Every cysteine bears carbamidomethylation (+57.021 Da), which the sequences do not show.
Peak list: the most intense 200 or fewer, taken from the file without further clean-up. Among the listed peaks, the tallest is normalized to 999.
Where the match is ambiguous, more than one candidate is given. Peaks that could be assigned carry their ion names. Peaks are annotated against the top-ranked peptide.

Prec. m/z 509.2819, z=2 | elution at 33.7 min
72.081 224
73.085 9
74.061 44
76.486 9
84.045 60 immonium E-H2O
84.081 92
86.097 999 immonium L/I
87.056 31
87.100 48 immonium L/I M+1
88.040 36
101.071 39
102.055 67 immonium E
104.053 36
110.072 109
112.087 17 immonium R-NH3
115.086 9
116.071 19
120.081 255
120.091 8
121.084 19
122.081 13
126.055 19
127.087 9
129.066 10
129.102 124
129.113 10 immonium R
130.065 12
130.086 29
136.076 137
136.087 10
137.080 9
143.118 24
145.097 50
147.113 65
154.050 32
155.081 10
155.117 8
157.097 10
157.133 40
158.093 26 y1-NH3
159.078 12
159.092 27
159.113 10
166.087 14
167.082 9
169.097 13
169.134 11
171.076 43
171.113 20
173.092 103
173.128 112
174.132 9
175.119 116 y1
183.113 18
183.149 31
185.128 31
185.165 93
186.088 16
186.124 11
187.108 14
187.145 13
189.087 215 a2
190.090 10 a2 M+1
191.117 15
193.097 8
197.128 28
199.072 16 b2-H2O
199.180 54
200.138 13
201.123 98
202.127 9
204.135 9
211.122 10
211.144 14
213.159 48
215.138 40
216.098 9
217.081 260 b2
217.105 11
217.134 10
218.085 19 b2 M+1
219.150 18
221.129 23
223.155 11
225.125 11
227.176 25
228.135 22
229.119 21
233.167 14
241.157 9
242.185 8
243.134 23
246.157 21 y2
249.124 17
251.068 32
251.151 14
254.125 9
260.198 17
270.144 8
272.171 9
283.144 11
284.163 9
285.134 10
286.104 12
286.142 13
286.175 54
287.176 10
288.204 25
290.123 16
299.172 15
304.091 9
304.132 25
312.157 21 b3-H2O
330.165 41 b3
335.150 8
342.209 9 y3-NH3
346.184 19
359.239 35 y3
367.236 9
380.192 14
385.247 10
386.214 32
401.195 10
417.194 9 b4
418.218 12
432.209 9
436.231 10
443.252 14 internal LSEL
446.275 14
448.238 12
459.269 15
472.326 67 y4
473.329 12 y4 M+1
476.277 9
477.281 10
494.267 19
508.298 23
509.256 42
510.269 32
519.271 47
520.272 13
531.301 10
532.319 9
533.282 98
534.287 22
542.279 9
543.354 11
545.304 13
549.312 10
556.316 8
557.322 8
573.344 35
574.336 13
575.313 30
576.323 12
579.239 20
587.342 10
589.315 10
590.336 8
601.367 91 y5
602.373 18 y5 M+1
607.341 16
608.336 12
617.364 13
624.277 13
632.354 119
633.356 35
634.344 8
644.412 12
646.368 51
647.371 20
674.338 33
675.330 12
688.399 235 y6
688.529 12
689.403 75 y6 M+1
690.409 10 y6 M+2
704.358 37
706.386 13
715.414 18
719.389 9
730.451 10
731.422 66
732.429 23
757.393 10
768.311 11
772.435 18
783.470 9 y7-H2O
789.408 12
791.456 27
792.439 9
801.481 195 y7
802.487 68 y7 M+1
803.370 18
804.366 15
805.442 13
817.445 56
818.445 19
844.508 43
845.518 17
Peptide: SELSELLAR - 0.99
Theoretical neutral mass: 1016.5502 Da
Precursor error: -1.0 ppm
Share of listed intensity explained: 38%
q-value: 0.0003
From protein: Uncharacterized protein (pdam_00015222, A0A3M6TAZ4)
Position in protein: 132-140
Order not shown by the fragments: S1-E2

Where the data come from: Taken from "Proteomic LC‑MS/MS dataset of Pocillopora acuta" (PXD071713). Organism(s): Pocillopora acuta. Sample conditions: material: whole larvae (pool of 10); time: stage 4 settler. The protease here was trypsin. Which instrument and fragmentation? Q Exactive HF and HCD.